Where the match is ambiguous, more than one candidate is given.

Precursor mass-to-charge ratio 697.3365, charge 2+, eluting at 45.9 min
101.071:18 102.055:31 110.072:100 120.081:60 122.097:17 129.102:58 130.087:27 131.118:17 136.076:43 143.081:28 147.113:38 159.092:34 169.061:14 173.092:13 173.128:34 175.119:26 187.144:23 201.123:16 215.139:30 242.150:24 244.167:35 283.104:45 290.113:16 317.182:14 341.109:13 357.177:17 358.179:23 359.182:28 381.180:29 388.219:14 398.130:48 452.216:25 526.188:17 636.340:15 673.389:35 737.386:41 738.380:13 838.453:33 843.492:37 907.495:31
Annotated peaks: 129.102 y1-H2O, 398.130 b4-H2O, 283.104 b3-H2O, 737.386 y7, 147.113 y1, 843.492 y9-CH4SO, 673.389 y7-CH4SO, 907.495 y9, 102.055 a1, 381.180 y3, 130.087 y1-NH3, 452.216 y4, 242.150 int AGI, 357.177 int DAGI, 526.188 b6-H2O, 636.340 y6, 388.219 y4-CH4SO, 169.061 b2-H2O, 317.182 y3-CH4SO
ID: EGNDAGITALASM(+15.99)K (90%)
PTMs: oxidation on M13
Mass error: +2.1 ppm
Intensity explained: 47%
Bond coverage: 6 of 13
Protein: Splicing factor 3A subunit 1 (Sf3a1, Q9VEP9)
Position in protein: 89-102
Protein's organism: Drosophila melanogaster
Observed mass: 1392.658 Da
Residues the ladder does not order: E1-A5, G6-I7, A9-L10, S12-M13

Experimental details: This sample is of Drosophila melanogaster origin. Protein digestion was performed with trypsin. Run on Q Exactive, fragmented with HCD.